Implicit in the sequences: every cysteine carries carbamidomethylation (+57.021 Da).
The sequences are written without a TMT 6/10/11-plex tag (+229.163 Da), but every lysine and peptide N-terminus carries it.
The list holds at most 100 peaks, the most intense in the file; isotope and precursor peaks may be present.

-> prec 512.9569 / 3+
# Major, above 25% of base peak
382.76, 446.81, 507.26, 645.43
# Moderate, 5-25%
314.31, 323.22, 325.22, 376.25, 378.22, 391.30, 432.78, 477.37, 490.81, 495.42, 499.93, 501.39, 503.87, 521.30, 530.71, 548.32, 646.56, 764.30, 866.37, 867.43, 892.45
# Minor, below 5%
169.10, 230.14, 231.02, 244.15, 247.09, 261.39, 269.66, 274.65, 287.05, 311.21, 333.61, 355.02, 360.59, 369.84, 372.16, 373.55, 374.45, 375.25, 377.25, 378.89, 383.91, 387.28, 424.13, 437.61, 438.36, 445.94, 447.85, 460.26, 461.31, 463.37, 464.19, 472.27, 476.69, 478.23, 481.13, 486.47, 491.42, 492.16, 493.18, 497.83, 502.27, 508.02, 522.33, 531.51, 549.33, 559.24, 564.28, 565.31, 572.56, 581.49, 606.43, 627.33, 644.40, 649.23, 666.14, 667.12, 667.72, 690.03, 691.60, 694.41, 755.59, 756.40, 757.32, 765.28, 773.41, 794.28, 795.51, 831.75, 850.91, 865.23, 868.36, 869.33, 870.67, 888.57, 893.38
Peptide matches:
* GPHQDQPATK 0.99
Calculated monoisotopic mass: 1535.8462 Da; Error: +1.7 ppm; Explained intensity: 69%; Cleavages seen: 7 of 9; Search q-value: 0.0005
Marked peaks:
323.22  y4^2
325.22  b4^2
376.25  y1
377.25  y1 M+1
378.22  y5-H2O^2
382.76  b5^2
446.81  b6^2
477.37  y2
478.23  y2 M+1
495.42  b7^2
507.26  p-H2O^3
521.30  b3
522.33  b3 M+1
530.71  b8^2
548.32  y3
549.33  y3 M+1
581.49  b9^2
645.43  y4
646.56  y4 M+1
649.23  b4
756.40  y5-NH3
757.32  y5-NH3 M+1
764.30  b5
765.28  b5 M+1
773.41  y5
888.57  y6
892.45  b6
893.38  b6 M+1

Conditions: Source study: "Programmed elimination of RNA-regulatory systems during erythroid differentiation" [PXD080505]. The study covers Homo sapiens and Mus musculus. Recorded for this sample: material: sorted blood reticulocytes; method: TMT multiplexed, SPS-MS3 with FAIMS; fraction: BPRP fraction 11. The protease here was trypsin. Fragmentation method: CID. Fragments were measured at unit resolution, so match them within 0.5 m/z.